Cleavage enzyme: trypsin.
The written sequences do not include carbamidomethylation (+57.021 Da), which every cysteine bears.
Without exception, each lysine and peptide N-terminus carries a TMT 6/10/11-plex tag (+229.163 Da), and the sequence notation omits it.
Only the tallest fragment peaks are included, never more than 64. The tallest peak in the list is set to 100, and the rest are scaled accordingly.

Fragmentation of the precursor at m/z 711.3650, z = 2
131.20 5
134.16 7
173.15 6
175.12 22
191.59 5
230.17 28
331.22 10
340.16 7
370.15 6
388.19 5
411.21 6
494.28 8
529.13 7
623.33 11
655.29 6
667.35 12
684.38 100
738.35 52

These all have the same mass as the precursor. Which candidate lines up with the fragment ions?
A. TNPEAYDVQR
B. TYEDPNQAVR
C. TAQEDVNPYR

B
Looking at matched b and y ions, we get 2 for A, 6 for B and 2 for C.

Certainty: confident
Annotated peaks:
y1: 175.12
whole tag: 230.17
b1: 331.22
internal PNQ: 340.16
b2: 494.28
b3: 623.33
y6-NH3: 667.35
y6: 684.38
b4: 738.35